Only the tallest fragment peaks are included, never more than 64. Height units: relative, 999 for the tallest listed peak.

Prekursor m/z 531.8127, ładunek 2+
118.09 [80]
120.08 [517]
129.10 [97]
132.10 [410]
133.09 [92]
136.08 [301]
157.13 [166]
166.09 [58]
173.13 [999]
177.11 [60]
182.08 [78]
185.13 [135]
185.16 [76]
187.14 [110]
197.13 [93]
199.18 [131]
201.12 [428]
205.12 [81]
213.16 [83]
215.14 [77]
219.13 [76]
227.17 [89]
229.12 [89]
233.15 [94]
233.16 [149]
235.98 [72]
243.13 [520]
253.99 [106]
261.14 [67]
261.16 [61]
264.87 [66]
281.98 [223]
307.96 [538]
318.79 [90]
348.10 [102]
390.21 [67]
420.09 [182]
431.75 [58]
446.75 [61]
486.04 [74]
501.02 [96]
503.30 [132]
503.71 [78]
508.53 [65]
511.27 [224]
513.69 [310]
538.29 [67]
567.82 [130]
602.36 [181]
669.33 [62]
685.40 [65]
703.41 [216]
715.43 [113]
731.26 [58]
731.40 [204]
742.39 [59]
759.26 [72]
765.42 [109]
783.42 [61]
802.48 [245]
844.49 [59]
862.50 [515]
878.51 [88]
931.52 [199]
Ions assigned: 132.10 y1; 261.14 y2; 715.43 y6; 862.50 y7; 431.75 y7^2; 201.12 b2; 703.41 b6; 802.48 b7; 931.52 b8; 243.13 y2-H2O; 844.49 y7-H2O; 685.40 b6-H2O; 173.13 a2; 185.16 internal-LV-CO; 213.16 internal-LV; 229.12 internal-VE; 233.16 internal-LF-CO; 261.16 internal-LF; 390.21 internal-FNK; 503.30 internal-LFNK; 120.08 Imm-F
Candidate peptides:
- SLFNKLVEL 99%
Modified residues: none; Molecular formula: C50H83N11O14; Calculated mass: 1061.6121 Da; Precursor error: -1.2 ppm; Bond coverage: 5 of 8; Precursor neutral mass: 1061.611 Da; Order not shown by the fragments: S1-L2, N4-L6

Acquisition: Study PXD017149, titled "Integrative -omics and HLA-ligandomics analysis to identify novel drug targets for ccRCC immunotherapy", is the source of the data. Source species: Homo sapiens. Note that the peptides were measured with no protease digestion. Acquisition: HCD on LTQ Orbitrap.